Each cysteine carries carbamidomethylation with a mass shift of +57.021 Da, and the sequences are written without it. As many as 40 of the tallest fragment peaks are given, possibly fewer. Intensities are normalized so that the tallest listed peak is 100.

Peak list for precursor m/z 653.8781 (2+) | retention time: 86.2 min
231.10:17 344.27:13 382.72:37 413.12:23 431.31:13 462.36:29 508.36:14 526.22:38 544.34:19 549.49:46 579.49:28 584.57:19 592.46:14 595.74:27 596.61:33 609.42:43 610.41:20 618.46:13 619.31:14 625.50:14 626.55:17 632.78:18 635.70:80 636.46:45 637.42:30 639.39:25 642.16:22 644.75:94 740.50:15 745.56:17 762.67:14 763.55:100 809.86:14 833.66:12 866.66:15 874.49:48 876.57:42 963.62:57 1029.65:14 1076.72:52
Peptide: TELSLLTSTTIK (confidence 99%)
Molecular formula: C57H103N13O21; Monoisotopic mass: 1305.7391 Da; Error: +1.9 ppm; Explained intensity: 51%; Bond coverage: 6 of 11; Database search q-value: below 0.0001; Species: Staphylococcus aureus; Observed mass: 1305.742 Da; Order not shown by the fragments: T1-E2, L6-T7, T9-K12
Peak identities:
m/z 763.55: y7
m/z 644.75: precursor-H2O^2+
m/z 963.62: y9
m/z 1076.72: y10
m/z 549.49: y5
m/z 876.57: y8
m/z 382.72: y7^2+
m/z 462.36: y4
m/z 639.39: b6-H2O
m/z 413.12: b4-H2O
m/z 544.34: b5
m/z 231.10: b2
m/z 745.56: y7-H2O
m/z 740.50: b7-H2O
m/z 1029.65: b10-H2O
m/z 431.31: b4
m/z 344.27: b3

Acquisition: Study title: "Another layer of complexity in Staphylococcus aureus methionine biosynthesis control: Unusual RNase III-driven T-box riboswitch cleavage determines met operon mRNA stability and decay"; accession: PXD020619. Source species: Staphylococcus aureus subsp. aureus str. Newman. Sample conditions: strain: Newman; material: cells; medium: chemically defined medium without methionine; treatment: methionine addition after methionine deprivation; dose: 10 mM methionine; time: 240 min after methionine addition; method: Orbitrap Elite, label-free. Proteolysis was carried out with trypsin. Fragmented using CID. MS2 resolution: low (0.5 m/z tolerance).